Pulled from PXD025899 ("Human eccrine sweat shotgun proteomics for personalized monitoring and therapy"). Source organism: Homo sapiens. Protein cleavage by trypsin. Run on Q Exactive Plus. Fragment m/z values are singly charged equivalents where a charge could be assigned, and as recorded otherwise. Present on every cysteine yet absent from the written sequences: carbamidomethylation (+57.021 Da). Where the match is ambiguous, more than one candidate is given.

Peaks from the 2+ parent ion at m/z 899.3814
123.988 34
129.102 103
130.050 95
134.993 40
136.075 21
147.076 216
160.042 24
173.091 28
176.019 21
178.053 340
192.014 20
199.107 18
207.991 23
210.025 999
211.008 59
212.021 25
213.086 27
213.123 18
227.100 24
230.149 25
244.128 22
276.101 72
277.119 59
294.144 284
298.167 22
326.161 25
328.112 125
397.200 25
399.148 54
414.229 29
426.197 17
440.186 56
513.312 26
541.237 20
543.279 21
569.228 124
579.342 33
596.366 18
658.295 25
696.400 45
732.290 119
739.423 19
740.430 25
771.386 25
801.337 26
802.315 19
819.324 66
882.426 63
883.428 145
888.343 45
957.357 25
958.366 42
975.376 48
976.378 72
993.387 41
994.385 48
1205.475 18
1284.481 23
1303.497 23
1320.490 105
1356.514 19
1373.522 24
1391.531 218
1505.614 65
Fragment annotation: 130.050 -> y1-NH3 | 136.075 -> imm(Y) | 147.076 -> y1 | 277.119 -> y2-NH3 | 294.144 -> y2 | 328.112 -> int PDD | 399.148 -> int PDDA | 440.186 -> b5 | 541.237 -> a6 | 569.228 -> b6 | 732.290 -> b7 | 819.324 -> b8 | 888.343 -> b9-H2O | 975.376 -> b10-H2O | 993.387 -> b10 | 994.385 -> b10 isotope | 1205.475 -> b12 | 1320.490 -> b13 | 1373.522 -> b14-H2O | 1391.531 -> b14
Interpretation: SGSAHEYSSSPDDAIFQ (confidence 99%)
Calculated monoisotopic mass: 1796.7489 Da
Taxon: Homo sapiens
Precursor neutral mass: 1796.748 Da
Specificity: one end was not made by the enzyme
Order not shown by the fragments: S1-H5, P11-D12